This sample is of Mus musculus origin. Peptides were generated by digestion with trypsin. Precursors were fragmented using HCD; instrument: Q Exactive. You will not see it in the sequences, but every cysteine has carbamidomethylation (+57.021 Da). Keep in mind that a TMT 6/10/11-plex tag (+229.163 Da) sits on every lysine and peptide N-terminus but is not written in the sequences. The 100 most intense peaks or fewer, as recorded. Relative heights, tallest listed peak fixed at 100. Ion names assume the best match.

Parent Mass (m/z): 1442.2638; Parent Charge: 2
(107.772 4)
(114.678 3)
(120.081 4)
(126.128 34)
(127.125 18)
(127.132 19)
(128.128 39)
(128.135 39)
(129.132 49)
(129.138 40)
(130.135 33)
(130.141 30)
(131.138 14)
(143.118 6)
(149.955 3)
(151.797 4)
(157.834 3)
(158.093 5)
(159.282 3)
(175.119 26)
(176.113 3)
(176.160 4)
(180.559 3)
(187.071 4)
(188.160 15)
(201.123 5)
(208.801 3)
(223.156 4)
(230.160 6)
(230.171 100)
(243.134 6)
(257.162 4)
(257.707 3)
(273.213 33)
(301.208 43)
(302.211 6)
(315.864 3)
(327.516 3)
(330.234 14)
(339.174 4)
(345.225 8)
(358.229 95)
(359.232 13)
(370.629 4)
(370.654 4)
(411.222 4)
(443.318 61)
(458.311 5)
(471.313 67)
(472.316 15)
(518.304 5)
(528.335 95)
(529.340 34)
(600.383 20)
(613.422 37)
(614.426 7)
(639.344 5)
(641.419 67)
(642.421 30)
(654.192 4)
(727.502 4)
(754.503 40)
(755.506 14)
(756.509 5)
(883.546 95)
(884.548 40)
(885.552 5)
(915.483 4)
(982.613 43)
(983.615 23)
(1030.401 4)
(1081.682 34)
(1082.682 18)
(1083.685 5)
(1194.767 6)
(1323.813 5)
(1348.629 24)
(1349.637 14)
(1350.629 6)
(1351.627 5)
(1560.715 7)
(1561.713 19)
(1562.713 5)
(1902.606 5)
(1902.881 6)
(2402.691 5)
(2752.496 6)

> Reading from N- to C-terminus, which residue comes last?
Arginine [R].

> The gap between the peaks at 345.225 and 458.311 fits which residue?
Gap of 113.086 observed, consistent with residue mass 113.084 for leucine or isoleucine (L/I).

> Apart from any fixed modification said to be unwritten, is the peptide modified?
No.

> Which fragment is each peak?
| m/z | ion |
|---|---|
| 126.128 | reporter |
| 127.125 | reporter |
| 127.132 | reporter |
| 128.128 | reporter |
| 128.135 | reporter |
| 129.132 | reporter |
| 129.138 | reporter |
| 130.135 | reporter |
| 130.141 | reporter |
| 131.138 | reporter |
| 158.093 | y1-NH3 |
| 175.119 | y1 |
| 187.071 | GE internal |
| 230.171 | tag ion |
| 243.134 | LE internal |
| 257.162 | y2-NH3 |
| 273.213 | a1 |
| 301.208 | b1 |
| 302.211 | b1 13C |
| 330.234 | a2 |
| 345.225 | y3 |
| 358.229 | b2 |
| 359.232 | b2 13C |
| 443.318 | a3 |
| 458.311 | y4 |
| 471.313 | b3 |
| 472.316 | b3 13C |
| 528.335 | b4 |
| 529.340 | b4 13C |
| 600.383 | y6 |
| 613.422 | a5 |
| 614.426 | a5 13C |
| 641.419 | b5 |
| 642.421 | b5 13C |
| 754.503 | b6 |
| 755.506 | b6 13C |
| 756.509 | b6 13C2 |
| 883.546 | b7 |
| 884.548 | b7 13C |
| 885.552 | b7 13C2 |
| 915.483 | y9 |
| 982.613 | b8 |
| 983.615 | b8 13C |
| 1081.682 | b9 |
| 1082.682 | b9 13C |
| 1083.685 | b9 13C2 |
| 1194.767 | b10 |
| 1323.813 | b11 |
| 1348.629 | y12 |
| 1349.637 | y12 13C |
| 1350.629 | y12 13C2 |
| 1351.627 | y12 13C3 |
| 1560.715 | y14 |

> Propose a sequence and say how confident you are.
AGIGLLEVVLEPDLCCGEEAALAVR [99%]

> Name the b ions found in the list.
b1, b2, b3, b4, b5, b6, b7, b8, b9, b10 and b11.

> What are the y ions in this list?
y1, y3, y4, y6, y9, y12 and y14.